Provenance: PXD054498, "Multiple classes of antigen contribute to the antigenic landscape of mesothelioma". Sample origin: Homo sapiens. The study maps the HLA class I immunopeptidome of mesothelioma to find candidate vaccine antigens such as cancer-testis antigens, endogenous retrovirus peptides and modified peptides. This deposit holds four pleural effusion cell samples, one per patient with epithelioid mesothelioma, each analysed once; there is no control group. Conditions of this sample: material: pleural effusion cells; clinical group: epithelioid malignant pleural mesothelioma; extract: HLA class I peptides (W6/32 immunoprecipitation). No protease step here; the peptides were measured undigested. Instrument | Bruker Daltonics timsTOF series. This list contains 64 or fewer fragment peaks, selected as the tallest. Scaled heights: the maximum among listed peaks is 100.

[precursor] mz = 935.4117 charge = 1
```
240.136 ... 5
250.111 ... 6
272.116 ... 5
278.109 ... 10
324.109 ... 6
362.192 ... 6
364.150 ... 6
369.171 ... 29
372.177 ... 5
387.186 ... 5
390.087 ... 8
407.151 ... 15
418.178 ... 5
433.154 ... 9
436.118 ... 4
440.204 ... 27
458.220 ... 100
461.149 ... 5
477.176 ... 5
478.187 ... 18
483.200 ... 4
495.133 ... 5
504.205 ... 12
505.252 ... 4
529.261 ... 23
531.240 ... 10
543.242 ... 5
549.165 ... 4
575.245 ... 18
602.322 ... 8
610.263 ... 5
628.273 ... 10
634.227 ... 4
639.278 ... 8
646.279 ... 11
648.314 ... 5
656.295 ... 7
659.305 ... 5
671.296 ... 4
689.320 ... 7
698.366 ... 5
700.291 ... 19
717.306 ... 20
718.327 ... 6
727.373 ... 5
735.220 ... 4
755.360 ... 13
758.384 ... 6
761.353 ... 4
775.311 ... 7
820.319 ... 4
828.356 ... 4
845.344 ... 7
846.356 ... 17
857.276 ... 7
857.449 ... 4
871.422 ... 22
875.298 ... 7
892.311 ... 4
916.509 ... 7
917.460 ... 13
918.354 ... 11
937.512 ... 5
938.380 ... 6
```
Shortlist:
1. NYEAPAAEA | very high, 99%
PTMs: none
Formula: C40H58N10O16
Theoretical neutral mass: 934.4032 Da
Mass error: +1.3 ppm
Share of listed intensity explained: 55%
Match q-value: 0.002
From protein: Diacylglycerol O-acyltransferase 1 (DGAT1, O75907)
Protein positions: 480-488
Taxon: Homo sapiens
Residues the ladder does not order: N1-Y2
What each peak is:
  240.14 internal APA
  250.11 a2
  278.11 b2
  364.15 internal YEA
  369.17 internal EAPA
  407.15 b3
  440.20 y5-H2O
  458.22 y5
  478.19 b4
  529.26 y6
  575.25 b5
  628.27 b6-H2O
  646.28 b6
  689.32 a7
  700.29 b7-NH3
  717.31 b7
  828.36 b8-H2O
  846.36 b8
  918.35 p-NH3